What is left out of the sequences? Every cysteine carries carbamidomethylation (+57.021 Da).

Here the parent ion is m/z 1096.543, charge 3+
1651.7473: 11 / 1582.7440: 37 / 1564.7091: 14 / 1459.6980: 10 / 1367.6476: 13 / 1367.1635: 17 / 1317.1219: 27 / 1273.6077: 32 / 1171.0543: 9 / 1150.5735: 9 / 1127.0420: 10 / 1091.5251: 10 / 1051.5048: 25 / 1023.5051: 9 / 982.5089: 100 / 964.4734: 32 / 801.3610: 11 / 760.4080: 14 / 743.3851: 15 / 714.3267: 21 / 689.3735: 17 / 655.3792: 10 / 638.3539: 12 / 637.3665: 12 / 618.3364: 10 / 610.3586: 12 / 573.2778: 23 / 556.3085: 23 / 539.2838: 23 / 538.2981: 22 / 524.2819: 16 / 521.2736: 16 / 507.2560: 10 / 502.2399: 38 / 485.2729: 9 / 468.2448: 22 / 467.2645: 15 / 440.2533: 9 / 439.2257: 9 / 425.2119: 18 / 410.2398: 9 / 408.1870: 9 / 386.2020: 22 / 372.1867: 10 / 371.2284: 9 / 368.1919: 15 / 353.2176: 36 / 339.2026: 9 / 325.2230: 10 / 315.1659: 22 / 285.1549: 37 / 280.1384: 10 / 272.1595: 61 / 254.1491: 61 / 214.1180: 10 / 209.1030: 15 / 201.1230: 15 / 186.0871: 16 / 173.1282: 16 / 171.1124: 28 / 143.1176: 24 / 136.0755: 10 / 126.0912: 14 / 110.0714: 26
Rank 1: GITVNAVSPGTIETDIHPWMADPAAK(ac)AHAAGF
Probability correct: 0.90
PTMs: acetylation on K26
Matched intensity: 70%
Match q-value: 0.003
Organism: Streptomyces coelicolor
Neutral mass: 3286.607 Da
Order not shown by the fragments: G1-I2, P9-H17, P18-D22, P23-A25, H28-F32
Peak identities: 502.2399 = y5 | 573.2778 = y6 | 743.3851 = y7 | 982.5089 = y10 | 1582.7440 = y15 | 1273.6077 = y24^2 | 1317.1219 = y25^2 | 171.1124 = b2 | 272.1595 = b3 | 371.2284 = b4 | 485.2729 = b5 | 556.3085 = b6 | 655.3792 = b7 | 254.1491 = b3-H2O | 353.2176 = b4-H2O | 467.2645 = b5-H2O | 468.2448 = b5-NH3 | 538.2981 = b6-H2O | 539.2838 = b6-NH3 | 637.3665 = b7-H2O | 638.3539 = b7-NH3 | 143.1176 = a2 | 173.1282 = int. TV-CO | 186.0871 = int. NA | 201.1230 = int. TV | 209.1030 = int. AH | 214.1180 = int. VN | 280.1384 = int. AHA | 285.1549 = int. VNA | 315.1659 = int. TVN | 372.1867 = int. NAVS | 386.2020 = int. TVNA | 410.2398 = int. PAAK(ac) | 618.3364 = int. PAAK(ac)AH | 110.0714 = immonium H | 126.0912 = immonium K(ac)-NH3

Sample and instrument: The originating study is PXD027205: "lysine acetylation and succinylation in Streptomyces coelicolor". Material from Streptomyces coelicolor was analysed. Experimental condition: strain: M145; material: mycelium cells; medium: TSB with 50 mM glucose; time: log phase, 2 days. Digest: trypsin. Precursors were fragmented using HCD; instrument: Q Exactive HF-X.